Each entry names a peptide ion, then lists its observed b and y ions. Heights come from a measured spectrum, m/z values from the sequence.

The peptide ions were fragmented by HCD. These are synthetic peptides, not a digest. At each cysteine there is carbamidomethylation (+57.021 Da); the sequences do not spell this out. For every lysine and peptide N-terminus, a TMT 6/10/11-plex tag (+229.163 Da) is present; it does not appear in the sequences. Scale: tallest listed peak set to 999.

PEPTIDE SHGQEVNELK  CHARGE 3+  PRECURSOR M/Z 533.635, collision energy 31
227.634 (int. 30)[b2++] 256.145 (int. 10)[b3++] 320.174 (int. 340)[b4++] 376.276 (int. 360)[y1+] 384.696 (int. 999)[b5++] 434.230 (int. 280)[b6++] 454.261 (int. 80)[b2+] 489.360 (int. 350)[y2+]
491.251 (int. 220)[b7++] 511.283 (int. 70)[b3+] 555.773 (int. 210)[b8++] 612.315 (int. 20)[b9++] 618.402 (int. 210)[y3+] 639.341 (int. 70)[b4+] 732.445 (int. 460)[y4+] 768.384 (int. 130)[b5+]
831.514 (int. 90)[y5+] 867.452 (int. 80)[b6+] 960.556 (int. 40)[y6+]

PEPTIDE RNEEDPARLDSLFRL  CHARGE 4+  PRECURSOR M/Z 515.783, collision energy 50
132.102 (int. 20)[y1+] 193.639 (int. 80)[b1++] 250.661 (int. 60)[b2++] 288.203 (int. 30)[y2+] 315.182 (int. 160)[b3++] 379.703 (int. 200)[b4++] 386.271 (int. 50)[b1+] 399.877 (int. 30)[b8+++]
435.271 (int. 110)[y3+] 437.217 (int. 999)[b5++] 475.914 (int. 140)[b10+++] 485.743 (int. 110)[b6++] 500.314 (int. 10)[b2+] 504.925 (int. 10)[b11+++] 521.262 (int. 40)[b7++] 548.355 (int. 20)[y4+]
594.348 (int. 60)[y10++] 629.357 (int. 20)[b3+] 635.388 (int. 110)[y5+] 713.368 (int. 30)[b10++] 750.414 (int. 90)[y6+] 758.399 (int. 20)[b4+] 863.499 (int. 20)[y7+] 873.426 (int. 80)[b5+]

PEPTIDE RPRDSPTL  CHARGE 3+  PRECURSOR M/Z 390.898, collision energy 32
132.102 (int. 687)[y1+] 193.639 (int. 187)[b1++] 233.150 (int. 166)[y2+] 320.216 (int. 333)[b3++] 330.202 (int. 125)[y3+] 377.730 (int. 999)[b4++] 417.234 (int. 208)[y4+] 421.246 (int. 187)[b5++]
469.772 (int. 125)[b6++] 520.296 (int. 375)[b7++]

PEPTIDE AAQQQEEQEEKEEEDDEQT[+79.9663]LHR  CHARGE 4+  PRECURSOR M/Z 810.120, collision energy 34
175.119 (int. 240)[y1+] 301.207 (int. 120)[b1+] 312.178 (int. 140)[y2+] 372.244 (int. 490)[b2+] 425.262 (int. 240)[y3+] 500.303 (int. 999)[b3+] 628.362 (int. 589)[b4+] 756.420 (int. 260)[b5+]
863.377 (int. 90)[y6+] 879.457 (int. 80)[b11++] 885.463 (int. 210)[b6+] 983.933 (int. 90)[y13++] 1014.505 (int. 130)[b7+]

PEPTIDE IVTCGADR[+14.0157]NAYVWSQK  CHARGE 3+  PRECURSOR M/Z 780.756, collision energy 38
343.254 (int. 979)[b1+] 376.276 (int. 719)[y1+] 442.323 (int. 460)[b2+] 504.334 (int. 290)[y2+] 543.370 (int. 210)[b3+] 558.805 (int. 80)[b8++] 591.366 (int. 839)[y3+] 615.827 (int. 80)[b9++]
651.345 (int. 100)[b10++] 697.891 (int. 719)[y9++] 703.401 (int. 150)[b4+] 732.877 (int. 310)[b11++] 760.422 (int. 250)[b5+] 777.446 (int. 999)[y4+] 782.411 (int. 270)[b12++] 819.433 (int. 150)[y12++]
831.460 (int. 170)[b6+] 875.451 (int. 70)[b13++] 876.514 (int. 350)[y5+] 899.449 (int. 120)[y13++] 918.967 (int. 70)[b14++] 946.487 (int. 420)[b7+] 949.973 (int. 230)[y14++] 982.996 (int. 60)[b15++]
999.507 (int. 529)[y15++] 1039.577 (int. 180)[y6+] 1110.615 (int. 140)[y7+] 1224.657 (int. 90)[y8+]

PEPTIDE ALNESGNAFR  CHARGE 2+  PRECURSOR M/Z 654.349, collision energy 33
175.119 (int. 999)[y1+] 301.207 (int. 999)[b1+] 322.187 (int. 140)[y2+] 393.224 (int. 90)[y3+] 414.291 (int. 460)[b2+] 507.267 (int. 70)[y4+] 528.334 (int. 300)[b3+] 564.289 (int. 130)[y5+]
651.321 (int. 729)[y6+] 657.377 (int. 779)[b4+] 744.409 (int. 270)[b5+] 780.363 (int. 130)[y7+] 801.430 (int. 340)[b6+] 894.406 (int. 619)[y8+] 915.473 (int. 460)[b7+] 986.510 (int. 709)[b8+]
1007.490 (int. 659)[y9+] 1133.579 (int. 420)[b9+]

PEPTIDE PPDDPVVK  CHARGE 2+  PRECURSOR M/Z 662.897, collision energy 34
376.276 (int. 250)[y1+] 475.344 (int. 125)[y2+] 539.303 (int. 375)[b3+] 654.330 (int. 905)[b4+] 671.465 (int. 999)[y4+] 786.492 (int. 156)[y5+] 949.519 (int. 31)[b7+] 998.572 (int. 62)[y7+]

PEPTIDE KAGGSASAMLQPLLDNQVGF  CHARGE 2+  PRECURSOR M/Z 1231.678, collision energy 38
166.086 (int. 51)[y1+] 223.108 (int. 77)[y2+] 322.176 (int. 64)[y3+] 587.428 (int. 512)[b1+] 658.465 (int. 192)[b2+] 666.889 (int. 756)[b10++] 715.487 (int. 77)[b3+] 730.918 (int. 999)[b11++]
772.508 (int. 103)[b4+] 779.445 (int. 38)[b12++] 792.389 (int. 38)[y7+] 835.987 (int. 51)[b13++] 859.540 (int. 167)[b5+] 930.577 (int. 167)[b6+] 950.042 (int. 26)[b15++] 1002.525 (int. 26)[y9+]
1017.609 (int. 269)[b7+] 1088.646 (int. 461)[b8+] 1219.687 (int. 602)[b9+] 1332.771 (int. 410)[b10+] 1460.830 (int. 359)[b11+]

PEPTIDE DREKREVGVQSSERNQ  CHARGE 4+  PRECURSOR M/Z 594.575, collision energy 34
147.076 (int. 230)[y1+] 251.153 (int. 77)[b2++] 261.119 (int. 154)[y2+] 345.197 (int. 999)[b1+] 381.905 (int. 307)[b5+++] 417.220 (int. 307)[y3+] 424.919 (int. 154)[b6+++] 476.949 (int. 154)[b8+++]
501.298 (int. 154)[b2+] 509.972 (int. 307)[b9+++] 546.263 (int. 154)[y4+] 552.658 (int. 538)[b10+++] 581.669 (int. 154)[b11+++] 582.653 (int. 461)[y13+++] 610.679 (int. 154)[b12+++] 625.668 (int. 230)[y14+++]
633.295 (int. 384)[y5+] 653.693 (int. 692)[b13+++] 677.701 (int. 922)[y15+++] 720.327 (int. 692)[y6+] 743.742 (int. 154)[b15+++] 848.386 (int. 230)[y7+] 1004.476 (int. 77)[y9+] 1103.544 (int. 77)[y10+]

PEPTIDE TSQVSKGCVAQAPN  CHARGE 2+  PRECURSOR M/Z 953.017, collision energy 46
133.061 (int. 130)[y1+] 230.114 (int. 999)[y2+] 301.151 (int. 80)[y3+] 331.218 (int. 290)[b1+] 418.250 (int. 250)[b2+] 546.308 (int. 629)[b3+] 573.848 (int. 160)[b7++] 645.377 (int. 340)[b4+]
653.863 (int. 749)[b8++] 703.397 (int. 270)[b9++] 732.409 (int. 150)[b5+] 738.916 (int. 180)[b10++] 802.945 (int. 60)[b11++] 1089.667 (int. 30)[b6+] 1306.719 (int. 30)[b8+]